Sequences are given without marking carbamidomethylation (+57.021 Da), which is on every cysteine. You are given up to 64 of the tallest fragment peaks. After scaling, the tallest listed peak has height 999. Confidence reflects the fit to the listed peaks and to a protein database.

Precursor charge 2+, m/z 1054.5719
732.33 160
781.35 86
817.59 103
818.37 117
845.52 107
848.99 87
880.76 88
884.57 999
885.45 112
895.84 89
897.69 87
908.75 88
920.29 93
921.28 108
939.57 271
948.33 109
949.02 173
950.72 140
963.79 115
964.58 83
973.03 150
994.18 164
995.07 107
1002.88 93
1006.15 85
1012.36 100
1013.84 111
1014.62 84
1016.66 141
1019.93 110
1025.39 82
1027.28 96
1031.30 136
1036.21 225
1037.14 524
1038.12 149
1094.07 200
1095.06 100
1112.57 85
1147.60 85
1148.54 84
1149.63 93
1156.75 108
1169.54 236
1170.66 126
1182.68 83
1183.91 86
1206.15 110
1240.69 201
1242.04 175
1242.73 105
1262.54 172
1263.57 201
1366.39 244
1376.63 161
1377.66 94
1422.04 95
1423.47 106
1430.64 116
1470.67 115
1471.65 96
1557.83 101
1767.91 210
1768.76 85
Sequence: VLQPLSTEAGGPLILNHVSY, 0.99
Elemental formula: C96H154N24O29
Precursor mass error: -1.0 ppm
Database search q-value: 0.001
Source protein: Acetylornithine deacetylase (KP509_16G001800, A0A8T2SXP1)
Species: Ceratopteris richardii
Precursor neutral mass: 2107.129 Da
Order not fixed by the main ion series: V1-Q3, P4-L5, T7-E8, G11-L13, L15-Y20
Labelled peaks: 884.57 y17++ | 939.57 b9+ | 1169.54 y11+ | 1767.91 y17+ | 1240.69 y12+ | 1263.57 b13+ | 1376.63 b14+ | 732.33 y6+ | 1170.66 y11+ M+1 | 1470.67 y14+ | 845.52 y7+ | 1557.83 y15+ | 1471.65 y14+ M+1 | 1377.66 b14+ M+1 | 1768.76 y17+ M+1 | 1112.57 y10+

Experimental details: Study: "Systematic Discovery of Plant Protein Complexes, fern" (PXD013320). Species sampled: Ceratopteris richardii. Recorded for this sample: run type: fraction series; material: frond extract; extract: native extract, size exclusion chromatography. Proteolytic enzyme: trypsin. The spectra were recorded on Orbitrap Fusion. Fragment tolerance: 0.5 m/z.